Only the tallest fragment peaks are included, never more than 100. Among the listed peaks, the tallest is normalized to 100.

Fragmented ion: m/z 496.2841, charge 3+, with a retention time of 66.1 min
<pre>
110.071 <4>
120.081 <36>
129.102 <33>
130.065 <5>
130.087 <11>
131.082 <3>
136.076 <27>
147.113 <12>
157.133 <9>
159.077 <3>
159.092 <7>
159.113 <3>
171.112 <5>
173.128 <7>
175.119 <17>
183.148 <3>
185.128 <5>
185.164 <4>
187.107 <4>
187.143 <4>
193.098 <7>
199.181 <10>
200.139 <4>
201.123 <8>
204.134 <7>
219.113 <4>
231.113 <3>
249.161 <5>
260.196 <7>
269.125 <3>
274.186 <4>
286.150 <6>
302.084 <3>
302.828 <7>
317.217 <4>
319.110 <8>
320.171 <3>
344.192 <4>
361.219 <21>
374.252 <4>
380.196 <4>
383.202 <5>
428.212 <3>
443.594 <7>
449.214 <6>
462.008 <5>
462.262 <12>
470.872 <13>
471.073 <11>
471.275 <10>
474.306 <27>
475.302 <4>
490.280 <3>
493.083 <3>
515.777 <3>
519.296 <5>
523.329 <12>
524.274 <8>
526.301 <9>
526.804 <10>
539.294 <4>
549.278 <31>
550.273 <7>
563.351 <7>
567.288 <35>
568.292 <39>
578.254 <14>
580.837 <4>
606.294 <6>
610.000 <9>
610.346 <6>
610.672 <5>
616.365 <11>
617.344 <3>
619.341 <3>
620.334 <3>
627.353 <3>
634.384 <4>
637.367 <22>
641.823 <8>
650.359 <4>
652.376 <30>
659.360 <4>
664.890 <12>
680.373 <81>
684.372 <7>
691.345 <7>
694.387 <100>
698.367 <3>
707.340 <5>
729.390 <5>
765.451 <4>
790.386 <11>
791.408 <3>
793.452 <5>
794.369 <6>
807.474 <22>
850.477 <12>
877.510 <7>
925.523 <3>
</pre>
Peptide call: REPPSLLGYLSVR (prob. 99%)
PTMs: none; Formula: C67H111N19O19; Error: +0.1 ppm; Intensity explained: 47%; Bond coverage: 10 of 12; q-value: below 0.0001; Measured neutral mass: 1485.830 Da; Residues the ladder does not order: R1-E2, P4-S5
Peak labels:
- y6, 694.387
- b6, 680.373
- b5, 567.288
- b5-H2O, 549.278
- a6, 652.376
- imm Y, 136.076
- y4, 474.306
- y5, 637.367
- y7, 807.474
- y3, 361.219
- y1, 175.119
- b8, 850.477
- SL internal, 201.123
- SL-CO internal, 173.128
- b2, 286.150
- b3, 383.202
- LG internal, 171.112
- b7, 793.452
- y2, 274.186
- a5, 539.294
- y3-NH3, 344.192
- SV internal, 187.107
- SV-CO internal, 159.113
- y5-NH3, 620.334
- p-H2O+++, 490.280
- b2-NH3, 269.125

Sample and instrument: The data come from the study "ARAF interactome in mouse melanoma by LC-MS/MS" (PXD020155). Sample organism: Mus musculus. Sample conditions: strain: NRAS-mutated mouse melanoma cells; material: cultured melanoma cells; medium: HAM F-12 with 10% fetal bovine serum; extract: anti-ARAF immunoprecipitation, on-bead tryptic digest. Protein digestion was performed with trypsin. MS/MS on Q Exactive HF-X, fragmentation by HCD.